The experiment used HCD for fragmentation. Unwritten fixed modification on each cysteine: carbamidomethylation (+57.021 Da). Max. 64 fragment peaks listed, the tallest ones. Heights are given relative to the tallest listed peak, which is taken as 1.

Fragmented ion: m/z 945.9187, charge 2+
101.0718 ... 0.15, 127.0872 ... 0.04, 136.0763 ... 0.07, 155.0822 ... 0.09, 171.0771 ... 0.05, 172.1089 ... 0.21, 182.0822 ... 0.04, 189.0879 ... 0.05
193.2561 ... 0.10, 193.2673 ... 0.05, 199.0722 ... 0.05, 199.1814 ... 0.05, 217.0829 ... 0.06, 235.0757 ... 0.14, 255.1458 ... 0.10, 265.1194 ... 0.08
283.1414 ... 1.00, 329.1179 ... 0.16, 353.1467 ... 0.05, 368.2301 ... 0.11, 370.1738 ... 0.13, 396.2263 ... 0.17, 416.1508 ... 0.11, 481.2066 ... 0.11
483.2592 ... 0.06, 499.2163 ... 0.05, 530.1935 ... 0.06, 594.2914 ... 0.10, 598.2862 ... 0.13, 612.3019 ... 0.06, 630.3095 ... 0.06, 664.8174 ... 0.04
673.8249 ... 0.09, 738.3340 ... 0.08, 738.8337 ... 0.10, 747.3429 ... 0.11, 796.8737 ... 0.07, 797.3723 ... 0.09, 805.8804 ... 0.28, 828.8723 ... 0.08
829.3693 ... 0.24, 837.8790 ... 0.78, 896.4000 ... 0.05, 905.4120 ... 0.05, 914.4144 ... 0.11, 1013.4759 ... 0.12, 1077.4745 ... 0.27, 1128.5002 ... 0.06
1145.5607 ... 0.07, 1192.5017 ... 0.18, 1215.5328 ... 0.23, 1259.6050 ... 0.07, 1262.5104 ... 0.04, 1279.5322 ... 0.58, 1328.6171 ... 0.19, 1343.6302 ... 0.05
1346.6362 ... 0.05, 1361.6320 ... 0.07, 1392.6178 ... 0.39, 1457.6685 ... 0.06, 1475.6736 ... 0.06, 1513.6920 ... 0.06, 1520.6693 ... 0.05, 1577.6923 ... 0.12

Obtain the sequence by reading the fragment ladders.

Neutral mass 1889.823 Da (precursor m/z 945.9187, 2+).

y series from the C-terminal end, starting value H2O + H+ (19.018):
y1 182.0822: +163.0644 = Y
y2 329.1179: +147.0357 = M(+15.99)
y3 416.1508: +87.0329 = S
y4 530.1935: +114.0427 = N
y? 914.4144: +384.2209 = residues not identified by this step
y? 1077.4745: +163.0601 = Y
y? 1192.5017: +115.0272 = D
y? 1279.5322: +87.0305 = S
y? 1392.6178: +113.0856 = L/I
y? 1520.6693: +128.0515 = Q
y? 1577.6923: +57.0230 = G
From the final y ion to the whole peptide (MH+): 313.14 = residues not identified by this step

The b ions, taken from the N-terminus, build up from a proton (1.007):
b2 217.0829: +216.0756 = a gap, perhaps D + T, or E + S
b? 499.2163: +282.1334 = residues not identified by this step
b? 612.3019: +113.0856 = L/I
b? 1361.6320: +749.3301 = residues not identified by this step
b? 1475.6736: +114.0416 = N
Subtracting water and the last b ion from MH+: 397.15 = residues not identified by this step

From b 217.0829, y 1577.6923 and the neutral mass: 97.06 = P

Putting the steps together: {216.0756}PGQLSDY{384.2209}NSM[+15.9949]Y. This is not a full sequence. L = Leu or Ile.

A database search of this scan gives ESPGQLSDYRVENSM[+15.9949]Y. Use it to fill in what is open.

216.0756 = ES (calculated 216.075)
384.2209 = RVE (calculated 384.212)
The peptide's calculated mass is 1889.810 Da.

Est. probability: 0.99
Marked peaks: 182.0822 is y1 | 329.1179 is y2 | 416.1508 is y3 | 530.1935 is y4 | 914.4144 is y7 | 1077.4745 is y8 | 1192.5017 is y9 | 1279.5322 is y10 | 1392.6178 is y11 | 1520.6693 is y12 | 1577.6923 is y13 | 837.8790 is y14 2+ | 217.0829 is b2 | 499.2163 is b5 | 612.3019 is b6 | 1361.6320 is b12 | 1475.6736 is b13 | 265.1194 is y2-CH4SO | 896.4000 is y7-H2O | 1013.4759 is y8-CH4SO | 1128.5002 is y9-CH4SO | 1215.5328 is y10-CH4SO | 1262.5104 is y10-NH3 | 1328.6171 is y11-CH4SO | 1513.6920 is y13-CH4SO | 805.8804 is y14-CH4SO 2+ | 828.8723 is y14-H2O 2+ | 829.3693 is y14-NH3 2+ | 199.0722 is b2-H2O | 353.1467 is b4-H2O | 481.2066 is b5-H2O | 594.2914 is b6-H2O | 1343.6302 is b12-H2O | 1457.6685 is b13-H2O | 189.0879 is a2 | 127.0872 is int. PG-CO | 155.0822 is int. PG | 235.0757 is int. SM[+15.9949] | 283.1414 is int. PGQ | 370.1738 is int. SPGQ | 396.2263 is int. PGQL | 483.2592 is int. PGQLS | 598.2862 is int. PGQLSD | 101.0718 is immonium Q | 136.0763 is immonium Y